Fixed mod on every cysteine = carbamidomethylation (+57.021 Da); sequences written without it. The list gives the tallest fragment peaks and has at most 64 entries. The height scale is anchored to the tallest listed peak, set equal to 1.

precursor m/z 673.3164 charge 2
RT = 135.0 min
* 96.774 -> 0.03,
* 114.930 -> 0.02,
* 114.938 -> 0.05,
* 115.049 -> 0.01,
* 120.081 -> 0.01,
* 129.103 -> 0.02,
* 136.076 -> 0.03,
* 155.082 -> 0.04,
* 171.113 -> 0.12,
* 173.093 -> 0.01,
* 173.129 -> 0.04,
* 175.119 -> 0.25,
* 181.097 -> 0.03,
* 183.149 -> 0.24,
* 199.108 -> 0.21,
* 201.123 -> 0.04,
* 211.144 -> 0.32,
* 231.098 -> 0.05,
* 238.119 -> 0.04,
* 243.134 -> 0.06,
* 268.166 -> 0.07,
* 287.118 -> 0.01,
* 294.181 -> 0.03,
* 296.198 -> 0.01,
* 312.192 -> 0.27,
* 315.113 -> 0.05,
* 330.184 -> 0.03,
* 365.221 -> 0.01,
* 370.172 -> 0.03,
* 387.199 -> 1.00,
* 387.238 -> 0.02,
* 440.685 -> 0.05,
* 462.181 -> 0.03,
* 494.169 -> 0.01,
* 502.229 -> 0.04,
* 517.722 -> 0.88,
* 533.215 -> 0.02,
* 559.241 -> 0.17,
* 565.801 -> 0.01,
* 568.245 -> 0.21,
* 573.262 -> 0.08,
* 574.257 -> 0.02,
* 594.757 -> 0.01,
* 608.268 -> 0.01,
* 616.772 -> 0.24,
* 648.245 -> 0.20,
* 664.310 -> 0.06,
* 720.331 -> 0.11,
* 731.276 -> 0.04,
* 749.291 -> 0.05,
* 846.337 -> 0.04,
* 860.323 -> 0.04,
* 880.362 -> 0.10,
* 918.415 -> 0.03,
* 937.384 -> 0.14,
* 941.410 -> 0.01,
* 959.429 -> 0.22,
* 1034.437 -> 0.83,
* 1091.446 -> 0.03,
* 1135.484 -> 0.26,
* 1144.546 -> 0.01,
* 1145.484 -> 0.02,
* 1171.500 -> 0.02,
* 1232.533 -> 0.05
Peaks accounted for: 175.12 [y1 +R] | 387.20 [y3 +PD] | 502.23 [y4 +D] | 573.26 [y5 +A] | 720.33 [y6 +F] | 880.36 [y7 +C] | 440.69 [y7^2] | 937.38 [y8 +G] | 1034.44 [y9 +P] | 517.72 [y9^2] | 1135.48 [y10 +T] | 568.25 [y10^2] | 1232.53 [y11 +P] | 616.77 [y11^2] | 211.14 [b2 +LP] | 312.19 [b3 +T] | 959.43 [b9] | 1171.50 [b11 +PD] | 370.17 [y3-NH3] | 559.24 [y10-H2O^2] | 294.18 [b3-H2O] | 941.41 [b9-H2O] | 183.15 [a2] | 664.31 [p-H2O^2] | 155.08 [internal PG] | 171.11 [internal PT-CO] | 181.10 [internal PT-H2O] | 199.11 [internal PT] | 315.11 [internal PGC] | 462.18 [internal PGCF] | 494.17 [internal CFAD] | 533.22 [internal PGCFA] | 648.25 [internal PGCFAD] | 120.08 [imm. F]
ID: LPTPGCFADPDR, probability 99%
PTMs: only the fixed ones | Elemental formula: C58H88N16O19S | Monoisotopic mass: 1344.6132 Da | Mass error: +3.7 ppm | Intensity explained: 88% | Backbone bonds with an ion: 10 of 11 | Measured neutral mass: 1344.618 Da | Peptide ends: one end was not made by the enzyme

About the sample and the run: Proteolysis: trypsin. Note that the data were acquired on Q Exactive with HCD fragmentation.